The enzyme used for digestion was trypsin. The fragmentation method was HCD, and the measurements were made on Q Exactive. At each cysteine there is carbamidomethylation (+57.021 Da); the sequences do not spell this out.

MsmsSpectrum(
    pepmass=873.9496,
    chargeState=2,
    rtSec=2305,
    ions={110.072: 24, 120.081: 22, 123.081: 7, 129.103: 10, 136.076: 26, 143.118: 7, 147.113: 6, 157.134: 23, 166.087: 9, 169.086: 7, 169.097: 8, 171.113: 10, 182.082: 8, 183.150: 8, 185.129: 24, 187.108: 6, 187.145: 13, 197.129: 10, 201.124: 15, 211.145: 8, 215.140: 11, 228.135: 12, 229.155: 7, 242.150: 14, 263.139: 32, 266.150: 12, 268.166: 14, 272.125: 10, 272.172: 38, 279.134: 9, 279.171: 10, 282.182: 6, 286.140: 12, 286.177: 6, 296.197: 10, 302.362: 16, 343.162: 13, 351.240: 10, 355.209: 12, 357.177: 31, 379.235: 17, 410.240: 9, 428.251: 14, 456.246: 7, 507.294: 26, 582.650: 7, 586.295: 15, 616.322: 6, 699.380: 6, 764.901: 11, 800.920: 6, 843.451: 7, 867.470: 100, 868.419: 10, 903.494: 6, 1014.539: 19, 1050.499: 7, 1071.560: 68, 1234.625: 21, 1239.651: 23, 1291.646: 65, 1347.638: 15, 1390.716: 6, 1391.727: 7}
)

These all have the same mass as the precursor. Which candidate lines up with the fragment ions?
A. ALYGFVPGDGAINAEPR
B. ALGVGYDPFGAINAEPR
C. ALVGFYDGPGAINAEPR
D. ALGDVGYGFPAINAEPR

D: ALGDVGYGFPAINAEPR. Totals of matched b and y ions: 4 for A, 6 for B, 4 for C and 13 for D.

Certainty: 99%
Matched peaks:
272.172 y2
586.295 y5
699.380 y6
867.470 y8
1014.539 y9
1071.560 y10
1234.625 y11
1291.646 y12
1390.716 y13
185.129 b2
242.150 b3
357.177 b4
456.246 b5
157.134 a2
428.251 a5
143.118 internal LG-CO
169.097 internal PA
171.113 internal LG
228.135 internal IN
272.125 internal GDV
282.182 internal PAI
286.140 internal LGD
120.081 immonium F
136.076 immonium Y
1391.727 y13 M+1